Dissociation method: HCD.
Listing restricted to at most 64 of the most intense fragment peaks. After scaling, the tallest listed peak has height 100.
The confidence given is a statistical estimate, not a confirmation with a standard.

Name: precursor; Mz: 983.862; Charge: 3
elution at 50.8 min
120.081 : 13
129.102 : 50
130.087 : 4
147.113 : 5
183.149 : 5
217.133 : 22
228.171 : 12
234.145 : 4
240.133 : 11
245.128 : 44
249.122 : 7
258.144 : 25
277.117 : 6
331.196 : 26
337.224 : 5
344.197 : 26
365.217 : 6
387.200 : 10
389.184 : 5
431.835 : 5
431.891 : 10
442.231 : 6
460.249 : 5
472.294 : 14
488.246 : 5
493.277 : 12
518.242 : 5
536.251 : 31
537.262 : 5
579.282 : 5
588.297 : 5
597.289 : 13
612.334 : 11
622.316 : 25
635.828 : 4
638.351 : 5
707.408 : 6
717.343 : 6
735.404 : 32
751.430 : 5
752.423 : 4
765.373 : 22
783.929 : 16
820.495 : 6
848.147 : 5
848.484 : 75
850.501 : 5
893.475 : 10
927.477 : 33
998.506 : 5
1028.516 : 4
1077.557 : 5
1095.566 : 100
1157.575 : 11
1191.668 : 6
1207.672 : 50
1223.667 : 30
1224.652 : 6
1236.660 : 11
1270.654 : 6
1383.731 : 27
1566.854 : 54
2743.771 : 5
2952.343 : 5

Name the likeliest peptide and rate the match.
KEFMPPGLQELIPFVKPAPIEQEPSK
Confidence in the match: 99%
Not ruled out: -

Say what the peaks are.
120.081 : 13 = immonium F
129.102 : 50 = y1-H2O
130.087 : 4 = y1-NH3
147.113 : 5 = y1
183.149 : 5 = ?
217.133 : 22 = int PF-CO
228.171 : 12 = int VK
234.145 : 4 = y2
240.133 : 11 = b2-H2O
245.128 : 44 = int PF
249.122 : 7 = int EF-CO
258.144 : 25 = b2
277.117 : 6 = int EF
331.196 : 26 = y3
337.224 : 5 = ?
344.197 : 26 = int PFV
365.217 : 6 = int PPGL
387.200 : 10 = b3-H2O
389.184 : 5 = ?
431.835 : 5 = ?
431.891 : 10 = ?
442.231 : 6 = y4-H2O
460.249 : 5 = ?
472.294 : 14 = int PFVK
488.246 : 5 = ?
493.277 : 12 = int PPGLQ
518.242 : 5 = b4-H2O
536.251 : 31 = b4
537.262 : 5 = ?
579.282 : 5 = b10²⁺
588.297 : 5 = y5
597.289 : 13 = int PIEQE
612.334 : 11 = y11²⁺
622.316 : 25 = int PPGLQE
635.828 : 4 = b11²⁺
638.351 : 5 = int PGLQEL
707.408 : 6 = ?
717.343 : 6 = y6
735.404 : 32 = y13²⁺
751.430 : 5 = ?
752.423 : 4 = ?
765.373 : 22 = ?
783.929 : 16 = y14²⁺
820.495 : 6 = ?
848.147 : 5 = ?
848.484 : 75 = ?
850.501 : 5 = ?
893.475 : 10 = ?
927.477 : 33 = y8
998.506 : 5 = y9
1028.516 : 4 = b9
1077.557 : 5 = y10-H2O
1095.566 : 100 = y10
1157.575 : 11 = b10
1191.668 : 6 = ?
1207.672 : 50 = y22²⁺
1223.667 : 30 = y11
1224.652 : 6 = ?
1236.660 : 11 = b22-H2O²⁺
1270.654 : 6 = b11
1383.731 : 27 = b12
1566.854 : 54 = y14
2743.771 : 5 = ?
2952.343 : 5 = ?